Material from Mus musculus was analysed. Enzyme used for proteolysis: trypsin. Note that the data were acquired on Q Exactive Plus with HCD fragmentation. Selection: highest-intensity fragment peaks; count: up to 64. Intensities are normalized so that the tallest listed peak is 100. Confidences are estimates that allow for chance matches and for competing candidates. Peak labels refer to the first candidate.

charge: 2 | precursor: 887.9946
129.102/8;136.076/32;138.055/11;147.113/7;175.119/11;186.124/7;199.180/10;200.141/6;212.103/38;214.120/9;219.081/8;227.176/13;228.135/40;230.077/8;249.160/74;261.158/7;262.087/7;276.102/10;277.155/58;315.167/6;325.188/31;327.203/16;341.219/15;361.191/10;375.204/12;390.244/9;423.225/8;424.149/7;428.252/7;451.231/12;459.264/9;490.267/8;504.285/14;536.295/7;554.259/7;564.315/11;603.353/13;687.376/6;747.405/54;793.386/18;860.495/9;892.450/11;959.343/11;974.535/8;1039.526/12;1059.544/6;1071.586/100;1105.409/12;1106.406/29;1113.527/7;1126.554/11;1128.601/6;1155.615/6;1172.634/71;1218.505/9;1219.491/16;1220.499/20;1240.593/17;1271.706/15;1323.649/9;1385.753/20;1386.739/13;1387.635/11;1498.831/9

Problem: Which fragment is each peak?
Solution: y1 = 147.113, y3 = 423.225, y6 = 747.405, y7 = 860.495, y8 = 974.535, y9 = 1071.586, y9++ = 536.295, y10 = 1172.634, y11 = 1271.706, y12 = 1385.753, y13 = 1498.831, b2 = 277.155, b3 = 390.244, b4 = 504.285, b5 = 603.353, y1-H2O = 129.102, y10-NH3 = 1155.615, b6-NH3 = 687.376, a2 = 249.160, internal NV-CO = 186.124, internal IL-CO = 199.180, internal LN-CO = 200.141, internal PN = 212.103, internal NV = 214.120, internal IL = 227.176, internal LN = 228.135, internal NVT = 315.167, internal PNL = 325.188, internal LNV = 327.203, internal ILN = 341.219, internal NLF = 375.204, internal LNVT = 428.252, imm. Y = 136.076

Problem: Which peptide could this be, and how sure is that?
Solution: YILNVTPNLPNLFEK (confident)